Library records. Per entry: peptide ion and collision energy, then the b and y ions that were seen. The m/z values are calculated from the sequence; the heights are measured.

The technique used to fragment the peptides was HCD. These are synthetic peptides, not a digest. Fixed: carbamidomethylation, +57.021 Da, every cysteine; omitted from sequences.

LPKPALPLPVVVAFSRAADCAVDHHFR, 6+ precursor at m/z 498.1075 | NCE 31
175.119; 11% (y1)
211.144; 14% (b2)
230.127; 4% (y3 2+)
298.656; 30% (y4 2+)
310.710; 4% (b6 2+)
322.187; 13% (y2)
339.239; 3% (b3)
356.170; 7% (y5 2+)
359.237; 28% (b7 2+)
405.704; 8% (y6 2+)
415.779; 31% (b8 2+)
436.292; 3% (b4)
441.222; 4% (y7 2+)
459.246; 22% (y3)
464.305; 30% (b9 2+)
507.329; 18% (b5)
513.839; 20% (b10 2+)
514.572; 8% (y13 3+)
521.238; 14% (y8 2+)
563.373; 7% (b11 2+)
563.595; 46% (y14 3+)
587.274; 100% (y15 3+)
596.305; 33% (y4)
620.297; 68% (y16 3+)
620.413; 25% (b6)
649.788; 2% (y11 2+)
653.320; 24% (y17 3+)
686.343; 2% (y18 3+)
711.332; 29% (y5)
717.466; 23% (b7)
718.694; 7% (y19 3+)
771.355; 6% (y13 2+)
810.401; 11% (y6)
830.550; 31% (b8)
844.889; 14% (y14 2+)
880.408; 28% (y15 2+)
929.942; 10% (y16 2+)
979.476; 7% (y17 2+)
1026.671; 6% (b10)
1041.468; 4% (y8)

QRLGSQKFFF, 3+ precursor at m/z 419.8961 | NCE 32
166.086; 100% (y1)
285.167; 12% (b2)
313.155; 18% (y2)
398.251; 5% (b3)
399.733; 3% (b7 2+)
455.272; 22% (b4)
473.267; 27% (b8 2+)
542.305; 18% (b5)
546.801; 9% (b9 2+)
588.318; 11% (y4)
670.363; 52% (b6)
798.458; 14% (b7)

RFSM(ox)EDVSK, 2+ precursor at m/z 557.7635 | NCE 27
147.113; 40% (y1)
234.145; 78% (y2)
304.177; 2% (b2)
333.213; 66% (y3)
391.209; 2% (b3)
391.661; 16% (b6 2+)
441.195; 2% (b7 2+)
448.240; 11% (y4)
484.711; 11% (b8 2+)
538.244; 6% (b4)
577.283; 2% (y5)
667.287; 11% (b5)
782.314; 100% (b6)
881.382; 61% (b7)
958.419; 3% (y8)
968.414; 42% (b8)

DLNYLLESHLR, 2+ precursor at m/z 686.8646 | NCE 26
175.119; 10% (y1)
229.118; 23% (b2)
288.203; 8% (y2)
343.161; 55% (b3)
425.262; 9% (y3)
434.256; 4% (y7 2+)
506.225; 38% (b4)
512.294; 32% (y4)
515.788; 11% (y8 2+)
572.809; 50% (y9 2+)
619.309; 18% (b5)
629.351; 11% (y10 2+)
641.337; 57% (y5)
732.393; 5% (b6)
754.421; 100% (y6)
861.435; 2% (b7)
867.505; 74% (y7)
1030.568; 33% (y8)
1085.526; 2% (b9)
1144.611; 18% (y9)
1198.610; 3% (b10)

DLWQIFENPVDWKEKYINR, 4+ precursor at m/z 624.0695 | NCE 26
175.119; 8% (y1)
229.118; 38% (b2)
415.198; 25% (b3)
483.261; 38% (y11 3+)
521.276; 17% (y12 3+)
543.256; 17% (b4)
564.290; 4% (y13 3+)
568.814; 12% (y8 2+)
613.313; 67% (y14 3+)
626.328; 33% (y9 2+)
651.007; 71% (y15 3+)
656.340; 12% (b5)
675.862; 12% (y10 2+)
693.693; 42% (y16 3+)
724.388; 67% (y11 2+)
755.720; 100% (y17 3+)
781.410; 33% (y12 2+)
803.409; 8% (b6)
845.931; 33% (y13 2+)
919.465; 33% (y14 2+)
976.007; 38% (y15 2+)

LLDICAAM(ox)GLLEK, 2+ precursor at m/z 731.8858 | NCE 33
147.113; 8% (y1)
227.175; 37% (b2)
276.155; 9% (y2)
342.202; 100% (b3)
389.239; 13% (y3)
455.286; 4% (b4)
502.324; 3% (y4)
504.746; 10% (y9 2+)
559.345; 15% (y5)
561.288; 3% (y10 2+)
686.354; 1% (b6)
706.380; 11% (y6)
777.417; 20% (y7)
848.455; 25% (y8)
961.448; 2% (b9)
1008.485; 48% (y9)
1121.569; 11% (y10)
1236.596; 27% (y11)
1349.680; 2% (y12)

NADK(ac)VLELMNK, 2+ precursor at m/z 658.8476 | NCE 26
147.113; 9% (y1)
186.087; 41% (b2)
261.156; 28% (y2)
301.114; 10% (b3)
392.196; 25% (y3)
471.220; 38% (b4)
505.280; 32% (y4)
508.794; 6% (y8 2+)
566.308; 13% (y9 2+)
570.288; 26% (b5)
601.826; 8% (y10 2+)
634.323; 43% (y5)
683.372; 8% (b6)
747.407; 100% (y6)
812.415; 8% (b7)
846.475; 69% (y7)
925.499; 8% (b8)
1016.581; 29% (y8)
1056.539; 3% (b9)
1131.608; 58% (y9)
1202.645; 2% (y10)

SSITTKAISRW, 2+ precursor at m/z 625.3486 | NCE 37
175.071; 17% (b2)
205.097; 6% (y1)
288.155; 8% (b3)
361.198; 5% (y2)
380.727; 10% (y6 2+)
389.203; 12% (b4)
431.251; 5% (y7 2+)
448.230; 16% (y3)
481.775; 17% (y8 2+)
523.304; 7% (b10 2+)
538.317; 10% (y9 2+)
561.314; 31% (y4)
581.833; 5% (y10 2+)
632.352; 100% (y5)
689.383; 4% (b7)
760.446; 65% (y6)
802.467; 2% (b8)
861.494; 74% (y7)
962.542; 94% (y8)
1075.626; 10% (y9)
1162.658; 1% (y10)

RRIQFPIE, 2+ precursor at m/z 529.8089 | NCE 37
148.060; 15% (y1)
261.145; 12% (y2)
277.680; 19% (b4 2+)
313.210; 5% (b2)
351.214; 20% (b5 2+)
358.197; 39% (y3)
399.740; 100% (b6 2+)
426.294; 8% (b3)
456.282; 27% (b7 2+)
505.266; 11% (y4)
554.352; 9% (b4)
701.421; 12% (b5)
798.473; 3% (b6)
902.509; 3% (y7)

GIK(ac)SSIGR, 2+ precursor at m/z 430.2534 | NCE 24
171.113; 21% (b2)
175.119; 1% (y1)
232.140; 8% (y2)
258.145; 6% (b5 2+)
341.218; 29% (b3)
345.201; 79% (y6 2+)
401.743; 7% (y7 2+)
428.250; 4% (b4)
432.257; 23% (y4)
519.289; 100% (y5)
689.394; 96% (y6)